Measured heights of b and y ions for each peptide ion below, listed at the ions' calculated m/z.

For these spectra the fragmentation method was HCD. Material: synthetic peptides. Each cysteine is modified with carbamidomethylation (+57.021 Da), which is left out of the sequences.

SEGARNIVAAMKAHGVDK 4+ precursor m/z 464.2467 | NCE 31
147.113 25 "y1"
217.082 35 "b2"
262.140 21 "y2"
274.103 2 "b3"
278.148 2 "y5++"
308.146 5 "b6++"
313.666 2 "y6++"
319.504 1 "y9+++"
343.183 4 "y10+++"
361.208 3 "y3"
364.688 9 "b7++"
376.206 2 "y11+++"
377.714 12 "y7++"
414.222 2 "b8++"
418.230 17 "y4"
443.234 20 "y8++"
449.741 2 "b9++"
478.753 29 "y9++"
498.593 2 "b15+++"
501.242 2 "b5"
503.949 2 "y14+++"
514.271 76 "y10++"
527.628 3 "y15+++"
546.635 100 "y16+++"
555.289 17 "y5"
563.805 15 "y11++"
569.958 1 "b17+++"
589.649 11 "y17+++"
615.284 23 "b6"
620.348 1 "y12++"
626.326 27 "y6"
677.369 1 "y13++"
728.369 26 "b7"
747.386 3 "b15++"
754.421 17 "y7"
755.420 8 "y14++"
827.437 3 "b8"
885.461 10 "y8"
898.474 1 "b9"
956.498 4 "y9"
1027.535 4 "y10"

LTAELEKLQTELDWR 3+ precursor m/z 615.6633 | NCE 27
175.119 2 "y1"
215.139 32 "b2"
286.176 2 "b3"
361.198 42 "y2"
410.203 1 "y6++"
415.219 8 "b4"
474.233 1 "y7++"
476.225 5 "y3"
513.795 1 "b9++"
528.303 1 "b5"
564.319 1 "b10++"
589.309 8 "y4"
594.822 8 "y9++"
657.345 1 "b6"
659.344 13 "y10++"
685.382 1 "b12++"
715.886 28 "y11++"
718.352 6 "y5"
742.896 1 "b13++"
780.407 26 "y12++"
785.440 2 "b7"
815.925 100 "y13++"
819.400 13 "y6"
866.449 34 "y14++"
898.524 2 "b8"
947.458 7 "y7"
1026.583 1 "b9"
1060.542 9 "y8"
1188.637 2 "y9"
1317.680 1 "y10"

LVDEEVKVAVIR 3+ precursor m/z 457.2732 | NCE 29
175.119 13 "y1"
213.160 14 "b2"
288.203 4 "y2"
343.240 2 "y6++"
392.774 3 "y7++"
407.221 7 "b7++"
456.755 31 "b8++"
457.229 90 "b4"
458.309 6 "y4"
521.816 12 "y9++"
557.377 11 "y5"
579.330 100 "y10++"
628.864 38 "y11++"
685.340 3 "b6"
685.472 10 "y6"
784.540 4 "y7"

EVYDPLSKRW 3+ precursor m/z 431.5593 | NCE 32
205.097 15 "y1"
229.118 2 "b2"
345.208 3 "y5++"
361.198 3 "y2"
393.735 100 "y6++"
451.248 16 "y7++"
489.293 3 "y3"
532.780 8 "y8++"
576.325 46 "y4"
689.409 26 "y5"
786.462 34 "y6"
901.489 4 "y7"

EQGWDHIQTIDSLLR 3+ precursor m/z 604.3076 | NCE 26
175.119 4 "y1"
258.108 8 "b2"
288.203 5 "y2"
315.130 1 "b3"
358.719 3 "y6++"
401.287 4 "y3"
409.243 1 "y7++"
488.319 21 "y4"
598.343 11 "y10++"
603.346 77 "y5"
655.857 33 "y11++"
716.430 18 "y6"
748.896 11 "y12++"
777.407 100 "y13++"
817.478 31 "y7"
945.536 13 "y8"
1058.620 5 "y9"

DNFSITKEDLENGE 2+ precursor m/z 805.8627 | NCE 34
148.060 17 "y1"
205.082 24 "y2"
230.077 100 "b2"
319.125 11 "y3"
377.146 21 "b3"
448.167 3 "y4"
464.178 12 "b4"
561.251 1 "y5"
577.262 2 "b5"
678.309 4 "b6"
732.336 1 "b13++"
806.404 11 "b7"
933.416 6 "y8"
935.447 6 "b8"
1034.464 9 "y9"
1050.474 11 "b9"
1147.548 3 "y10"
1163.558 2 "b10"
1234.580 4 "y11"
1292.600 1 "b11"

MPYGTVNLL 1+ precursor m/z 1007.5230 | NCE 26
229.101 5 "b2"
245.186 2 "y2"
359.229 4 "y3"
392.164 11 "b3"
449.185 8 "b4"
550.233 28 "b5"
616.366 10 "y6"
649.301 58 "b6"
763.344 48 "b7"
779.430 9 "y7"
876.428 100 "b8"

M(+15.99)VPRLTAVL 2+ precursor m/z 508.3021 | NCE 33
132.102 36 "y1"
231.170 15 "y2"
247.111 14 "b2"
250.636 1 "b4++"
307.178 2 "b5++"
357.702 8 "b6++"
385.250 1 "y7++"
393.221 6 "b7++"
442.755 1 "b8++"
500.265 2 "b4"
613.349 3 "b5"
672.440 1 "y6"
714.397 12 "b6"
769.493 87 "y7"
785.434 100 "b7"
868.561 2 "y8"
884.502 33 "b8"

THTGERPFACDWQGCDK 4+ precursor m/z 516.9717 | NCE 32
147.113 24 "y1"
239.114 80 "b2"
262.140 23 "y2"
304.129 2 "y5++"
340.162 11 "b3"
341.667 2 "b6++"
390.193 1 "b7++"
397.169 2 "y6++"
422.170 8 "y3"
463.728 9 "b8++"
479.192 100 "y4"
499.246 19 "b9++"
579.261 9 "b10++"
607.250 28 "y5"
636.775 54 "b11++"
640.258 3 "b16+++"
682.327 4 "b6"
729.815 6 "b12++"
793.330 4 "y6"
926.448 2 "b8"
997.485 2 "b9"
1272.543 6 "b11"

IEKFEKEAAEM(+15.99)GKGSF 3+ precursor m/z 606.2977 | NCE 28
166.086 20 "y1"
243.134 42 "b2"
253.118 6 "y2"
310.140 3 "y3"
321.649 2 "y6++"
371.229 4 "b3"
386.171 4 "y7++"
388.221 2 "b6++"
421.689 5 "y8++"
438.235 3 "y4"
452.742 9 "b7++"
457.208 2 "y9++"
488.261 11 "b8++"
495.256 20 "y5"
518.297 9 "b4"
521.729 1 "y10++"
523.779 8 "b9++"
585.777 12 "y11++"
588.301 8 "b10++"
642.292 22 "y6"
647.340 6 "b5"
650.298 19 "y12++"
661.818 9 "b11++"
690.329 2 "b12++"
723.832 76 "y13++"
754.377 6 "b13++"
771.334 16 "y7"
775.435 3 "b6"
782.887 7 "b14++"
787.880 100 "y14++"
826.403 9 "b15++"
842.371 14 "y8"
852.401 36 "y15++"
904.477 2 "b7"
913.408 8 "y9"
975.515 3 "b8"
1042.451 4 "y10"
1046.552 3 "b9"
1170.546 2 "y11"
1175.594 2 "b10"

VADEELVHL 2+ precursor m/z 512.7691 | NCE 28
132.102 1 "y1"
171.113 77 "b2"
269.161 77 "y2"
286.140 18 "b3"
368.229 19 "y3"
370.203 1 "y6++"
415.182 4 "b4"
427.716 3 "y7++"
447.222 2 "b8++"
463.235 3 "y8++"
481.313 13 "y4"
544.225 2 "b5"
610.356 21 "y5"
657.309 5 "b6"
739.398 20 "y6"
756.377 1 "b7"
854.425 100 "y7"
893.436 1 "b8"
925.463 59 "y8"

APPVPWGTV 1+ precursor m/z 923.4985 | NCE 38
118.086 2 "y1"
169.097 98 "b2"
219.134 13 "y2"
266.150 100 "b3"
276.155 2 "y3"
365.218 21 "b4"
462.235 9 "y4"
559.287 58 "y5"
658.356 3 "y6"
755.409 1 "y7"
852.461 15 "y8"

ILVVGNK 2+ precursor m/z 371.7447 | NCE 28
147.113 1 "y1"
227.175 14 "b2"
258.661 1 "y5++"
315.203 2 "y6++"
516.314 100 "y5"
629.398 34 "y6"

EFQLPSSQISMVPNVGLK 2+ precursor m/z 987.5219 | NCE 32
147.113 3 "y1"
260.197 1 "y2"
277.118 6 "b2"
317.218 13 "y3"
405.177 56 "b3"
416.287 6 "y4"
518.261 9 "b4"
530.330 2 "y5"
615.314 1 "b5"
627.382 100 "y6"
702.346 1 "b6"
726.451 12 "y7"
728.895 11 "y14++"
785.437 4 "y15++"
789.378 1 "b7"
857.491 6 "y8"
917.436 1 "b8"
944.523 22 "y9"
1030.520 1 "b9"
1057.607 9 "y10"
1117.552 1 "b10"
1185.666 3 "y11"
1272.698 4 "y12"
1347.661 1 "b12"
1359.730 3 "y13"
1456.783 38 "y14"
1569.867 2 "y15"